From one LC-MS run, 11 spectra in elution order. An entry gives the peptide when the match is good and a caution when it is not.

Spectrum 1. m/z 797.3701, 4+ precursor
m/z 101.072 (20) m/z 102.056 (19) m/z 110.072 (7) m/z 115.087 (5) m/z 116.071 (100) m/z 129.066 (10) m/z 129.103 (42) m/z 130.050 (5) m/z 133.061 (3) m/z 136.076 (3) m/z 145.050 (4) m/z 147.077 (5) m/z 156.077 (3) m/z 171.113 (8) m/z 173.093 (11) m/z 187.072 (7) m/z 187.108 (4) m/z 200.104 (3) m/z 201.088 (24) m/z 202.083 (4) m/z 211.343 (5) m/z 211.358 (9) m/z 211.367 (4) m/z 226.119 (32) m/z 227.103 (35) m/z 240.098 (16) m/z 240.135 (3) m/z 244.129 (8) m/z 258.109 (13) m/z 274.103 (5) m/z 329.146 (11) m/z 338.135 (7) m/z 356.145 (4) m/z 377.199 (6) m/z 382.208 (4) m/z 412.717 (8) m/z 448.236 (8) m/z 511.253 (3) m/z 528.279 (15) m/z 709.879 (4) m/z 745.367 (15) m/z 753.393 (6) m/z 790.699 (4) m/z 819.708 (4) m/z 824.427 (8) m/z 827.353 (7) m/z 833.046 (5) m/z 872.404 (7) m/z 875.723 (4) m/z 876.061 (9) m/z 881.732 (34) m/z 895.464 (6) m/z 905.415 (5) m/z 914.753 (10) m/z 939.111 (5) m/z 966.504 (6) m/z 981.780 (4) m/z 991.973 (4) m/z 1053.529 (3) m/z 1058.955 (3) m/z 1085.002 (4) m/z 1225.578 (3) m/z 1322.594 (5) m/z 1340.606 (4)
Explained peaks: 101.072 is immonium Q, 102.056 is immonium E, 116.071 is y(1), 171.113 is internal VA, 173.093 is internal AE-CO, 187.072 is internal EG, 200.104 is internal AQ, 201.088 is internal AE, 202.083 is internal SN, 226.119 is y(2)-H2O, 227.103 is y(2)-NH3, 240.098 is internal QE-H2O, 244.129 is y(2), 258.109 is internal QE, 274.103 is internal GES, 329.146 is internal AQE, 356.145 is y(3)-NH3, 377.199 is b(7)++, 382.208 is b(4)-NH3, 412.717 is b(8)++, 448.236 is b(9)++, 511.253 is b(5)-NH3, 528.279 is b(5), 753.393 is b(7), 790.699 is b(23)+++, 819.708 is b(24)+++, 824.427 is b(8), 881.732 is b(26)+++, 895.464 is b(9), 914.753 is b(27)+++, 966.504 is b(10), 991.973 is b(19)++, 1053.529 is b(11), 1085.002 is b(21)++, 1225.578 is b(13), 1322.594 is b(14)-H2O, 1340.606 is b(14)
Likeliest peptide: KAAQEPQAAASGDDKKEQEGESNSGEVAEQP as its M+1 isotope, 98%
Observed mass: 3185.451 Da (M+1 peak)
Order not fixed by the main ion series: K1-E5, P6-Q7, G12-D13, K15-E19, G20-E21, S22-N23, G25-E26, A28-E29

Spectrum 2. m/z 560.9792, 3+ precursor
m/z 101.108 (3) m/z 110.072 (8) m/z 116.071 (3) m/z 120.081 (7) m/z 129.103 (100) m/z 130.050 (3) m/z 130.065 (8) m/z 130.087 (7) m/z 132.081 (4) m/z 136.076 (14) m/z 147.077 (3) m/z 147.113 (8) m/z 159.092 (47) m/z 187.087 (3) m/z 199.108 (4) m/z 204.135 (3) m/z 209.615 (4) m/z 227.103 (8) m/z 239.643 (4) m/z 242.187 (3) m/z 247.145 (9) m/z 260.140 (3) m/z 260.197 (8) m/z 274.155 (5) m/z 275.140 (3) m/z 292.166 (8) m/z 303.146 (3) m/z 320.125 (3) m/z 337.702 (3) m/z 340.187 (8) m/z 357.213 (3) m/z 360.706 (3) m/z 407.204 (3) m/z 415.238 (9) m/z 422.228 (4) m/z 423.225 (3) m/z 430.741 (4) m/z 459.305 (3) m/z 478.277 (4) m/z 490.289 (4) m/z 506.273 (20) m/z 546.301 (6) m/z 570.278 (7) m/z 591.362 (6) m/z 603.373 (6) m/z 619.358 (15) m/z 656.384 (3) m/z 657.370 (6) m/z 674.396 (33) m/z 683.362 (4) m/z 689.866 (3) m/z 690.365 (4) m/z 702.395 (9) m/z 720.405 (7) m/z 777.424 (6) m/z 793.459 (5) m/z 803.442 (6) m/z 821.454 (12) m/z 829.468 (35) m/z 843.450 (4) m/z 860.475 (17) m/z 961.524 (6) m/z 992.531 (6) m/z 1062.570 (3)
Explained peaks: 101.108 is immonium K, 129.103 is y(1)-H2O, 130.087 is y(1)-NH3, 136.076 is immonium Y, 147.113 is y(1), 159.092 is immonium W, 204.135 is y(2), 303.146 is b(2)-NH3, 337.702 is y(6)++, 360.706 is b(6)++, 407.204 is b(3), 422.228 is y(7)-NH3++, 430.741 is y(7)++, 459.305 is y(4), 478.277 is a(4), 506.273 is b(4), 591.362 is a(5), 619.358 is b(5), 656.384 is y(6)-H2O, 657.370 is y(6)-NH3, 674.396 is y(6), 689.866 is b(11)++, 690.365 is b(11)++ isotope, 702.395 is b(6)-H2O, 720.405 is b(6), 793.459 is a(7), 803.442 is b(7)-H2O, 821.454 is b(7), 843.450 is y(7)-NH3, 860.475 is y(7), 961.524 is y(8), 1062.570 is y(9)
Likeliest peptide: YRSVITTWNTRVGK, 99%
Error: +3.0 ppm
Observed mass: 1679.916 Da
Order not fixed by the main ion series: Y1-S3, N9-T10

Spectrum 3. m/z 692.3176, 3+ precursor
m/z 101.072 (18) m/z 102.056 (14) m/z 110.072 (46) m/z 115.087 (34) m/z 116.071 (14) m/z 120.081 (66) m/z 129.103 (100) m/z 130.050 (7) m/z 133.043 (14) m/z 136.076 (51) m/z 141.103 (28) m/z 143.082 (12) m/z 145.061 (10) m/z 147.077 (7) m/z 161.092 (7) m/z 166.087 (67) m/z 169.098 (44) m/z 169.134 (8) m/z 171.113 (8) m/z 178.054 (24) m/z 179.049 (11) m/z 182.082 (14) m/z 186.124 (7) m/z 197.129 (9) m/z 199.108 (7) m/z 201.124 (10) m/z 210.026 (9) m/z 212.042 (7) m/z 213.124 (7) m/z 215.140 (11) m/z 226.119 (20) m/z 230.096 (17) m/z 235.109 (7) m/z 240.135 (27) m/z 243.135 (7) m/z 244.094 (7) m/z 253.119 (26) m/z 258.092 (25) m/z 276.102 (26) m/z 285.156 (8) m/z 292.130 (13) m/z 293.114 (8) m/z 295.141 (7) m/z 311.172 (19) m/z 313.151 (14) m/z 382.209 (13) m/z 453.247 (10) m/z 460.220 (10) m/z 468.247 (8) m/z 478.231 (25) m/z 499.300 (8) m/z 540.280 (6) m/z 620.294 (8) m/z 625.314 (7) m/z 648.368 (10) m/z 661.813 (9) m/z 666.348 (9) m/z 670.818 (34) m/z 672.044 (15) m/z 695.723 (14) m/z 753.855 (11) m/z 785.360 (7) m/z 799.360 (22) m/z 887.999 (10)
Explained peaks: 102.056 is immonium E, 120.081 is immonium F, 133.043 is immonium C(cam), 166.087 is y(1), 226.119 is internal PAG, 235.109 is y(2)-H2O, 253.119 is y(2), 292.130 is y(3)-H2O, 313.151 is internal PAGS, 460.220 is y(5)-H2O, 478.231 is y(5), 540.280 is b(10)++, 620.294 is b(11)++, 661.813 is b(12)-H2O++, 670.818 is b(12)++, 799.360 is b(14)++
Likeliest peptide: KFSSRSGSIEC[+57.0215]TPC[+57.0215]PAGSF, 90%
Error: +3.0 ppm
Observed mass: 2073.931 Da
Order not fixed by the main ion series: K1-E10, P13-C14, P15-G17

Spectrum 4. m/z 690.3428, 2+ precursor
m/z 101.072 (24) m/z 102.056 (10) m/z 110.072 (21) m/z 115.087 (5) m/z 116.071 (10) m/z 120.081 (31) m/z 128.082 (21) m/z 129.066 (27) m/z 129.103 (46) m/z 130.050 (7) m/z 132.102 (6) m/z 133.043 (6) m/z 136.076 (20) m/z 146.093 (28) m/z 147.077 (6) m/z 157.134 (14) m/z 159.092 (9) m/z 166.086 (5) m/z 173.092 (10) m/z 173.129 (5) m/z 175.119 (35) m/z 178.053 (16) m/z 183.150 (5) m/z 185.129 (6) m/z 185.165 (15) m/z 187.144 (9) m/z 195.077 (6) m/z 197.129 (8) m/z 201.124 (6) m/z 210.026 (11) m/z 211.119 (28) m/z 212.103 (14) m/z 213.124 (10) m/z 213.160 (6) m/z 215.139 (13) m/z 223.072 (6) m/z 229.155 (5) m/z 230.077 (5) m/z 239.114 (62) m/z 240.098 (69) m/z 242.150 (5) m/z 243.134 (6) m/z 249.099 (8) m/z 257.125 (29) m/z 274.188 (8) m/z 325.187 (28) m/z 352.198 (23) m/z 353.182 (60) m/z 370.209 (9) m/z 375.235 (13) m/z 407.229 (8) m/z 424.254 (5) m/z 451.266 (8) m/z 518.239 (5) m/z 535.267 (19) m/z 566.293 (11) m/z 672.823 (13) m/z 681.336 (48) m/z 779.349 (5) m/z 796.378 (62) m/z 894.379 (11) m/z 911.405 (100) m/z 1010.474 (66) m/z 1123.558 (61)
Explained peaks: 101.072 is a(1), 120.081 is immonium F, 133.043 is immonium C(cam), 173.129 is internal TV-CO, 175.119 is y(1), 185.165 is internal LV-CO, 201.124 is internal TV, 213.160 is internal LV, 230.077 is internal DN, 239.114 is b(2)-H2O, 240.098 is b(2)-NH3, 242.150 is internal QL, 257.125 is b(2), 274.188 is y(2), 352.198 is b(3)-H2O, 353.182 is b(3)-NH3, 370.209 is b(3), 375.235 is y(3), 451.266 is b(4)-H2O, 518.239 is y(4)-NH3, 535.267 is y(4), 566.293 is b(5)-H2O, 681.336 is parent-H2O++, 779.349 is y(6)-NH3, 796.378 is y(6), 894.379 is y(7)-NH3, 911.405 is y(7), 1010.474 is y(8), 1123.558 is y(9)
Likeliest peptide: QQLVDNFC[+57.0215]TVR, 99%
Error: +3.4 ppm
Observed mass: 1378.671 Da
Order not fixed by the main ion series: N6-F7

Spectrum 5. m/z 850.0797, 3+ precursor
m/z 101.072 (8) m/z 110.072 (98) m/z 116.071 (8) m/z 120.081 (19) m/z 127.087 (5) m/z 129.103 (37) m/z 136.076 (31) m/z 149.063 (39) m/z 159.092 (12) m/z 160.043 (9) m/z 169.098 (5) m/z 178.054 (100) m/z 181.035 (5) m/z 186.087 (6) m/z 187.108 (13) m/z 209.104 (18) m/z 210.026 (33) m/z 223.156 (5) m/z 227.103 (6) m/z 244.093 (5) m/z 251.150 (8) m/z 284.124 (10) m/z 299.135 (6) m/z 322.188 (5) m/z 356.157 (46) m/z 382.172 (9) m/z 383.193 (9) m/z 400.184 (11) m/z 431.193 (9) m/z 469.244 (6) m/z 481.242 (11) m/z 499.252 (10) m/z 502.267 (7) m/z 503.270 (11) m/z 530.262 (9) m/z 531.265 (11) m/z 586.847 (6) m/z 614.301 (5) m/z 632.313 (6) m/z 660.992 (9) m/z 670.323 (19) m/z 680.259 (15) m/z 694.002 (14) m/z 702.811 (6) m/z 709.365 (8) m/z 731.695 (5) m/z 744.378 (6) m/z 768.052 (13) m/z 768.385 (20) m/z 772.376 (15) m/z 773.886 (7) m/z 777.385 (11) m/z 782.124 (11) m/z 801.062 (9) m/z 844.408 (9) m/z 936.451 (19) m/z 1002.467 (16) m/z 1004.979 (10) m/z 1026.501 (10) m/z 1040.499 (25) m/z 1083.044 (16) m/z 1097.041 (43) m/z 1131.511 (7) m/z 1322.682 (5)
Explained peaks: 101.072 is immonium Q, 110.072 is immonium H, 322.188 is internal HAL, 356.157 is y(3), 469.244 is y(4), 709.365 is y(12)++, 744.378 is y(19)+++, 773.886 is y(13)++, 844.408 is parent-NH3+++, 936.451 is b(16)++, 1002.467 is b(9), 1004.979 is b(17)++, 1040.499 is b(18)++, 1097.041 is b(19)++, 1131.511 is b(10)
Likeliest peptide: AMDTQRLADEVRVEQEHALHAE, 90%
Error: +1.4 ppm
Observed mass: 2547.217 Da
Order not fixed by the main ion series: A1-D3, T4-D9, V11-E16, H20-E22

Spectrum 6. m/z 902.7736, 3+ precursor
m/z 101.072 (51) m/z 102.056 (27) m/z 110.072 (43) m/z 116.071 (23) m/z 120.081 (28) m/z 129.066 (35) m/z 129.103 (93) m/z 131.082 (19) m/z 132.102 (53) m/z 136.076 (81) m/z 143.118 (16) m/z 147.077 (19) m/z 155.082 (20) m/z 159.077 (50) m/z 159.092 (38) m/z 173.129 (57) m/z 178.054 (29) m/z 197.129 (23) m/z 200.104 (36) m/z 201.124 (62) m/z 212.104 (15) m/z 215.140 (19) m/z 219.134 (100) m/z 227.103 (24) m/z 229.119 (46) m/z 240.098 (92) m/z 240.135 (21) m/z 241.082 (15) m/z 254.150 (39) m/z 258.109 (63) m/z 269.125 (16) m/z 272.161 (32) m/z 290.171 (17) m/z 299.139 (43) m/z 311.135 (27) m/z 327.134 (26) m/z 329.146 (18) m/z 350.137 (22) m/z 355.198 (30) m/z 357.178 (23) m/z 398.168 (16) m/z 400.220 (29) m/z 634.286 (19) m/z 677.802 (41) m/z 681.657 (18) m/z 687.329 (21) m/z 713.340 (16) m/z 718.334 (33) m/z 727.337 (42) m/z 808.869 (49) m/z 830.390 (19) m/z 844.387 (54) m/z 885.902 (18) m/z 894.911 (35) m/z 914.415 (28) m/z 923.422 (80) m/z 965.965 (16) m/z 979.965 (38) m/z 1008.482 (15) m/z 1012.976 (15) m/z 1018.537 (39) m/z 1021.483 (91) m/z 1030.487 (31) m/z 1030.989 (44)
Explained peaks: 101.072 is immonium Q, 102.056 is immonium E, 110.072 is immonium H, 131.082 is internal TG-CO, 132.102 is y(1), 136.076 is immonium Y, 159.077 is internal TG, 159.092 is immonium W, 197.129 is internal LT-H2O, 200.104 is internal QA, 201.124 is y(2)-H2O, 215.140 is internal LT, 219.134 is y(2), 229.119 is internal VE, 240.098 is internal EQ-H2O, 240.135 is b(2)-H2O, 258.109 is internal EQ, 272.161 is y(3)-H2O, 290.171 is y(3), 311.135 is internal EQA-H2O, 329.146 is internal EQA, 357.178 is internal VEQ, 400.220 is y(4)-H2O, 634.286 is b(11)++, 677.802 is b(12)++, 718.334 is b(13)-H2O++, 727.337 is b(13)++, 808.869 is b(14)++, 830.390 is b(8), 844.387 is b(15)++, 885.902 is b(16)-H2O++, 894.911 is b(16)++, 914.415 is b(17)-H2O++, 923.422 is b(17)++, 979.965 is b(18)++, 1018.537 is y(10), 1021.483 is b(19)-H2O++, 1030.487 is b(19)++, 1030.989 is b(19)++ isotope
Likeliest peptide: KEQIC[+57.0215]GGGWHNSVYATGLTVEQASL as its M+1 isotope, 99%
Observed mass: 2705.299 Da (M+1 peak)
Order not fixed by the main ion series: K1-G8, W9-N11, V20-Q22

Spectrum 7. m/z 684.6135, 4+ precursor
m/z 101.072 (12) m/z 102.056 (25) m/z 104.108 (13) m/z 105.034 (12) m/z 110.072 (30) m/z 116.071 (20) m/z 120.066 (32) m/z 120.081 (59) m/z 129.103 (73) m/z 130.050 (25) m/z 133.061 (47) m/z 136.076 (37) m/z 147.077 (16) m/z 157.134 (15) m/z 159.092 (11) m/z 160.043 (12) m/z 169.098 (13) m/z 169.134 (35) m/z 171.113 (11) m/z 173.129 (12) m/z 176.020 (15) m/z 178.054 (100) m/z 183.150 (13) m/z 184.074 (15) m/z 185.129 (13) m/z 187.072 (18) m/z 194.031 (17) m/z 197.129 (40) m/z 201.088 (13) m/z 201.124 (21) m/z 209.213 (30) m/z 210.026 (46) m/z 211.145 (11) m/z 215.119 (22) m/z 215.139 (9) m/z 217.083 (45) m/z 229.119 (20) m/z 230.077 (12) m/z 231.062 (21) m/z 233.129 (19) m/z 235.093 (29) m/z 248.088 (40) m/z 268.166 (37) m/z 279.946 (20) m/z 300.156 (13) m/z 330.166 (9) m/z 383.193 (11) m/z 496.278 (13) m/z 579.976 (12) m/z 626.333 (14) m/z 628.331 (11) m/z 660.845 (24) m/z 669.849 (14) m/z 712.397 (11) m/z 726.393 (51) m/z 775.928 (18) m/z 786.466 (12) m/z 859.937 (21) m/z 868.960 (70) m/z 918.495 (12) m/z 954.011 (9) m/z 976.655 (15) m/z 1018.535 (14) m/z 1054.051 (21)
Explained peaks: 102.056 is immonium E, 120.081 is immonium F, 133.061 is y(1), 230.077 is y(2)-H2O, 231.062 is y(2)-NH3, 248.088 is y(2), 268.166 is internal APV, 300.156 is internal VAE, 496.278 is internal PVAID, 626.333 is b(11)++, 628.331 is y(6), 660.845 is b(12)-H2O++, 669.849 is b(12)++, 726.393 is b(13)++, 775.928 is b(14)++, 868.960 is b(16)++, 918.495 is b(17)++, 954.011 is b(18)++, 1018.535 is b(19)++, 1054.051 is b(20)++
Likeliest peptide: KRPRFEPAPGDSLVADVAEAPVAIDN as its M+1 isotope, 90%
Observed mass: 2734.425 Da (M+1 peak)
Order not fixed by the main ion series: K1-D11, A15-D16, P21-I24

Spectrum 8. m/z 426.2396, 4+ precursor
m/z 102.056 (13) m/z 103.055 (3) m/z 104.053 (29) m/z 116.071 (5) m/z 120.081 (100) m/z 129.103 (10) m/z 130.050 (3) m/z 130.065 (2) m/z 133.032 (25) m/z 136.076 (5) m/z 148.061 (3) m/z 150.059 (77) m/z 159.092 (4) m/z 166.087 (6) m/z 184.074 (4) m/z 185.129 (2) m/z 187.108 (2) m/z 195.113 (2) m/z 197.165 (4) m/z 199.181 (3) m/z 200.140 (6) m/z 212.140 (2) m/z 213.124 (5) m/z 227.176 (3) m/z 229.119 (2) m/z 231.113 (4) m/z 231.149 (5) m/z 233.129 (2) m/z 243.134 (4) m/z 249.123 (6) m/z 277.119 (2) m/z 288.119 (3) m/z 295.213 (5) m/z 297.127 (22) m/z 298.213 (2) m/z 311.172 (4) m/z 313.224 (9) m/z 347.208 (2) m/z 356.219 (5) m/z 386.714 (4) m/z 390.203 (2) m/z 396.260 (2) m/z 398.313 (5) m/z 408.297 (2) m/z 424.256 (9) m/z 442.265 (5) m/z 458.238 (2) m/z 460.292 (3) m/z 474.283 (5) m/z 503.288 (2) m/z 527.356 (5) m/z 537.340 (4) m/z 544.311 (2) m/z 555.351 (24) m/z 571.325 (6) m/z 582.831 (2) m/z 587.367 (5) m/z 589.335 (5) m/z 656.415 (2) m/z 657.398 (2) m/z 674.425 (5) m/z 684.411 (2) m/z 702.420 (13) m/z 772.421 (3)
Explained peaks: 102.056 is immonium E, 129.103 is b(2)++, 159.092 is immonium W, 386.714 is b(7)++, 474.283 is y(3), 544.311 is b(5), 587.367 is y(4), 657.398 is b(6), 772.421 is b(7)
Likeliest peptide: KKTGEIDVEDLRWL, 90%
Error: +11.5 ppm
Observed mass: 1700.929 Da
Order not fixed by the main ion series: T3-E5, V8-D10, R12-L14

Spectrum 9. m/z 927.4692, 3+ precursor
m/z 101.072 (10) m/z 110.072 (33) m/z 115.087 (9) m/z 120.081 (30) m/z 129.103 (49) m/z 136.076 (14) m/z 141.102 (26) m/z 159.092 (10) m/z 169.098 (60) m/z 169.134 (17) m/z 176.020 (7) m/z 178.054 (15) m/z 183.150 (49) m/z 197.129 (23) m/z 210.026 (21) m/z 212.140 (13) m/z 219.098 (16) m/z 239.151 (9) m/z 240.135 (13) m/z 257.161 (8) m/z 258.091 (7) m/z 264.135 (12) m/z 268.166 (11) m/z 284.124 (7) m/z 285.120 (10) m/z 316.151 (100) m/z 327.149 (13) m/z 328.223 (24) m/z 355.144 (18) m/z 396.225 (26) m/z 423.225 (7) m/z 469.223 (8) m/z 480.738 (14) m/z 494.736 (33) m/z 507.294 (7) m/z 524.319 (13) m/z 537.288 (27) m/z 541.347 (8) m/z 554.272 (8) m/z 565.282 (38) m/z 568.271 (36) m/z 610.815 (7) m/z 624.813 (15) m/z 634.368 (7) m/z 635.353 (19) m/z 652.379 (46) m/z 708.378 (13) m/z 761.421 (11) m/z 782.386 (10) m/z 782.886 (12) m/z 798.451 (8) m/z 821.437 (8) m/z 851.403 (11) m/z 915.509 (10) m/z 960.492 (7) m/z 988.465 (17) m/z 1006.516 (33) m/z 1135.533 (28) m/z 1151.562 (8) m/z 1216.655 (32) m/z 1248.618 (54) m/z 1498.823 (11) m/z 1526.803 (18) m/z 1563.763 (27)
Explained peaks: 101.072 is immonium Q, 110.072 is immonium H, 120.081 is immonium F, 159.092 is immonium W, 169.098 is b(3)-NH3++, 219.098 is y(2), 239.151 is b(2)-H2O, 240.135 is b(2)-NH3, 257.161 is b(2), 268.166 is internal PAV, 316.151 is y(3), 355.144 is internal PPC[+57.0215], 396.225 is internal QPAV, 423.225 is internal PPEV, 507.294 is b(5)-NH3, 524.319 is b(5), 565.282 is internal PPC[+57.0215]PI, 634.368 is b(6)-H2O, 635.353 is b(6)-NH3, 652.379 is b(6), 1006.516 is b(9), 1216.655 is b(11)
Likeliest peptide: KQPAVQPPC[+57.0215]PIPPEVN[+0.9840]QWHFIPAE, 55%; or KQPAVQPPC[+57.0215]PIPPEVNQWHFIPAE as its M+1 isotope, 20%; or KQPAVQPPC[+57.0215]PIPPEVNQ[+0.9840]WHFIPAE, 15%
A deamidated peptide is hard to tell from a heavier isotope of the unmodified one.
Observed mass: 2779.386 Da

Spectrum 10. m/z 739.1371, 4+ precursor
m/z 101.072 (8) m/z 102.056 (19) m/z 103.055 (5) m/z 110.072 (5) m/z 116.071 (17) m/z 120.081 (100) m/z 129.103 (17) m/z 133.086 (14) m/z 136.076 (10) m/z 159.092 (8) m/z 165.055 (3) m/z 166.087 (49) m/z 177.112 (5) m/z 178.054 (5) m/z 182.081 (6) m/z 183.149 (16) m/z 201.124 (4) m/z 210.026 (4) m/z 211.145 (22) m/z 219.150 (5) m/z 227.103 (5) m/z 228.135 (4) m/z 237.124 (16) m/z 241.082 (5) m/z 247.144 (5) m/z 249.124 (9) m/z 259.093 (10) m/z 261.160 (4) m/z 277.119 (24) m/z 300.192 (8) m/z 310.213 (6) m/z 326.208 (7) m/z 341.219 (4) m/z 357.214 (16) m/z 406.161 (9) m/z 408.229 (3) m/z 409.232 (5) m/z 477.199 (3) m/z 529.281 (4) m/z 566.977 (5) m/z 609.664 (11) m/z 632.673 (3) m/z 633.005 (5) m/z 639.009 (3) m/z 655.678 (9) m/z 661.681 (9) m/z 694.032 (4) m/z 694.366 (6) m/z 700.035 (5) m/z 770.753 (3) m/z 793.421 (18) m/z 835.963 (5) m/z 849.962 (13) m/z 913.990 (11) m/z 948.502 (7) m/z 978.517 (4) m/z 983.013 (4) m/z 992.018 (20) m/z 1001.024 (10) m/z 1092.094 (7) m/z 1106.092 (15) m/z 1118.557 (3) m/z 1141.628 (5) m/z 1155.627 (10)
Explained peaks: 101.072 is immonium Q, 102.056 is immonium E, 120.081 is immonium F, 166.087 is y(1), 183.149 is internal PI-CO, 211.145 is internal PI, 219.150 is internal VF-CO, 227.103 is b(2)-NH3, 237.124 is y(2), 241.082 is internal EE-H2O, 247.144 is internal VF, 249.124 is internal FE-CO, 259.093 is internal EE, 277.119 is internal FE, 310.213 is internal PIV, 406.161 is internal FEE, 477.199 is y(4)-H2O, 529.281 is b(14)+++, 566.977 is b(15)+++, 609.664 is b(16)+++, 700.035 is b(19)+++, 770.753 is b(21)+++, 793.421 is b(14)++, 849.962 is b(15)++, 913.990 is b(16)++, 948.502 is b(17)-H2O++, 992.018 is b(18)-H2O++, 1001.024 is b(18)++, 1106.092 is b(20)++, 1155.627 is b(21)++
Likeliest peptide: KDSGRDLVRLTESQLQSSPIVFEEAF as its M+2 isotope, 90%
Observed mass: 2952.519 Da (M+2 peak)
Order not fixed by the main ion series: K1-Q14, F22-E24

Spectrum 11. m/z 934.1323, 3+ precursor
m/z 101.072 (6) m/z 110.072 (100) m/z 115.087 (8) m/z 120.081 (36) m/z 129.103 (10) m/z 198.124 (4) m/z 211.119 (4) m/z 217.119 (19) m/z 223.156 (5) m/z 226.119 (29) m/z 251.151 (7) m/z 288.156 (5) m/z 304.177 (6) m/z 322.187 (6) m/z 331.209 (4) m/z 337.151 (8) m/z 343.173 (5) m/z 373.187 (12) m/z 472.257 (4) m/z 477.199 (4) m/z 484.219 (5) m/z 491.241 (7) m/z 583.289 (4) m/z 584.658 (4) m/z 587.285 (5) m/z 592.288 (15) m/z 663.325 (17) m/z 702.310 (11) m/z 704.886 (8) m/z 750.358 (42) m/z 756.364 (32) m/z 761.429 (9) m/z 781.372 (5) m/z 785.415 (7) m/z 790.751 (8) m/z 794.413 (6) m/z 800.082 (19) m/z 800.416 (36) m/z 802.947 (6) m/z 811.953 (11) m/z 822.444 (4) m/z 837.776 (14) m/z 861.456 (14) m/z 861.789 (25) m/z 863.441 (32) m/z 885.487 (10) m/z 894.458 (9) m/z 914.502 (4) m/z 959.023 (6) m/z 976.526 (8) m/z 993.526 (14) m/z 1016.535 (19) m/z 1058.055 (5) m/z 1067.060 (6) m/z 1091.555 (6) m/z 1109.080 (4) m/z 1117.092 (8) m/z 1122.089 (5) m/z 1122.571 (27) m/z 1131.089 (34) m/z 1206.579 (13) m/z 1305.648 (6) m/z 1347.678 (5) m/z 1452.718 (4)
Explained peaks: 101.072 is immonium Q, 120.081 is immonium F, 331.209 is y(3), 373.187 is internal PQF, 472.257 is internal PQFV, 477.199 is internal FVDD, 491.241 is y(4), 587.285 is internal PQFVD, 592.288 is y(5), 663.325 is y(6), 702.310 is internal PQFVDD, 750.358 is y(7), 781.372 is b(7), 863.441 is y(8), 894.458 is b(8), 976.526 is y(9), 993.526 is b(9), 1091.555 is y(10), 1122.571 is b(10), 1206.579 is y(11), 1305.648 is y(12), 1347.678 is b(12), 1452.718 is y(13)
Likeliest peptide: KTSTFSELVEPQFVDDIISATC[+57.0215]RVG as its M+1 isotope, 75%; or KTSTFSELVEPQ[+0.9840]FVDDIISATC[+57.0215]RVG, 15%
A deamidated peptide is hard to tell from a heavier isotope of the unmodified one.
Observed mass: 2799.375 Da (M+1 peak)

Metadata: The biological material was derived from Macrostomum lignano. Sample conditions: strain: DV1; material: tail tissue; extract: deglycosylated. The peptides result from digestion with Lys-N. Data were collected with HCD fragmentation on Q Exactive.